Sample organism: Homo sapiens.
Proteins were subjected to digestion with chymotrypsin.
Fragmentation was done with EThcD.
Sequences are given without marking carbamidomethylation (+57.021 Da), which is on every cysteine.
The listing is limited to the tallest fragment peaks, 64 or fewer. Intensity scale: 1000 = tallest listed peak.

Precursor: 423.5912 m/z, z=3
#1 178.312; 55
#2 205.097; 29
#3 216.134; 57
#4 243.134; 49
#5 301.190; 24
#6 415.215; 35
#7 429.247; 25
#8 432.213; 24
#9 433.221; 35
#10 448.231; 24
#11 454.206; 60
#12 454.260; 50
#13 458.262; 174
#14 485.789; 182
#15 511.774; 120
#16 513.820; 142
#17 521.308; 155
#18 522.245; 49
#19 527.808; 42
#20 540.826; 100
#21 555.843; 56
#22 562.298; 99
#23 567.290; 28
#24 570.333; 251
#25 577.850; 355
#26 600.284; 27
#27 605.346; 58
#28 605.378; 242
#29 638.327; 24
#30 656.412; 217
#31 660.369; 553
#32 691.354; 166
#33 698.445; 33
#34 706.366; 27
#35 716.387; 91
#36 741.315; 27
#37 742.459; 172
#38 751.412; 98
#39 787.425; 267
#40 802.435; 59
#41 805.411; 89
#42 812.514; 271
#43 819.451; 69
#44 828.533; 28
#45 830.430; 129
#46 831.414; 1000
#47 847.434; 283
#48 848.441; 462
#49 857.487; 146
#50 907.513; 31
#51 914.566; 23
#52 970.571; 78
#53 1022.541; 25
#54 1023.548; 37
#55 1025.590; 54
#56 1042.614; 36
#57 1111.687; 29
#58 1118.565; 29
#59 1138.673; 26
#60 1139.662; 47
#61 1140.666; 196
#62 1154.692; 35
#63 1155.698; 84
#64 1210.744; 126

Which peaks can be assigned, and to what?
y7 828.533 | y9 2+ 513.820 | z6 656.412 | z7 812.514 | z10 1139.662 | z10 2+ 570.333 | b2 243.134 | c4 458.262 | c6 742.459 | c7 857.487 | c7 2+ 429.247 | c8 970.571 | c8 2+ 485.789 | c9 2+ 521.308 | c10 1154.692 | c10 2+ 577.850 | z8+H 914.566 | z10+H 1140.666

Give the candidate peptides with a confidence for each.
{"LEPTRKDIALL": "99%"}

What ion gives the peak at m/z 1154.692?
The ion at m/z 1154.692 is c10, corresponding to the first 10 residues (LEPTRKDIAL), charge 1+.

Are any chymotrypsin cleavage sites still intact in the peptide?
2, on the C-terminal side of L1 and L10.

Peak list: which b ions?
b2.

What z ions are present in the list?
z6, z7 and z10.